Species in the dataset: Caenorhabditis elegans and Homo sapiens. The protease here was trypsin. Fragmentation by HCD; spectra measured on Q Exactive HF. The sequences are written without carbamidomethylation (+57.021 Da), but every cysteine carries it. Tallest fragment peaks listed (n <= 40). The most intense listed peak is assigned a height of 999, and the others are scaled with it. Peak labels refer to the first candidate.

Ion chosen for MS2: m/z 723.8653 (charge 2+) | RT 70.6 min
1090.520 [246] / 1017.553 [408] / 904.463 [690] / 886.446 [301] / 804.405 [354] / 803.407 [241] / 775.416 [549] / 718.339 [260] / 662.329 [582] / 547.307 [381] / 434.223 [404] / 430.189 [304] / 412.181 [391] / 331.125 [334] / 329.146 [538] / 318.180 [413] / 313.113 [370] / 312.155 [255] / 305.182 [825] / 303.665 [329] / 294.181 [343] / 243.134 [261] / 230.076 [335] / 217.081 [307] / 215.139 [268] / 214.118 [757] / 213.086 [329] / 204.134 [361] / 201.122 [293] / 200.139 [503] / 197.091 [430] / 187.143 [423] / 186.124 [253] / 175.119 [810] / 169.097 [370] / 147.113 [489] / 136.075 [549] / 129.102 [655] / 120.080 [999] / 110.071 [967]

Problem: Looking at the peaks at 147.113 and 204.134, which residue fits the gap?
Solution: Peak-to-peak difference 57.021; matches glycine (G), residue mass 57.021.

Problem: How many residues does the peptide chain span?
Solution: Its length is 13 residues.

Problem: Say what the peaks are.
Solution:
- 129.102: y1-H2O
- 147.113: y1
- 186.124: a2
- 187.143: int. TI-CO
- 197.091: b2-NH3
- 204.134: y2
- 214.118: b2
- 215.139: int. TI
- 217.081: int. DT
- 230.076: int. ND
- 243.134: int. IQ(+0.98)
- 305.182: y3
- 313.113: int. NDT-H2O
- 329.146: b3
- 331.125: int. NDT
- 412.181: b4-H2O
- 430.189: b4
- 434.223: y4
- 547.307: y5
- 662.329: y6
- 775.416: y7
- 886.446: y8-H2O
- 904.463: y8
- 1017.553: y9

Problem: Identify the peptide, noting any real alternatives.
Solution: VNDTIQ(+0.98)IDLETGK, probability 99%

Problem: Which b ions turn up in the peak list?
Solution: b2, b3 and b4.

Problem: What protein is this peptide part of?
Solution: Small ribosomal subunit protein eS4, X isoform (RPS4X, P62701, Homo sapiens), residues 156 to 168.

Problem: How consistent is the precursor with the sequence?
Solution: The theoretical m/z is 723.8698, which gives an error of -6.2 ppm.

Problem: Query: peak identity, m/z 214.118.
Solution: m/z 214.118 is identified as b2, representing the first 2 residues (VN), charge 1+.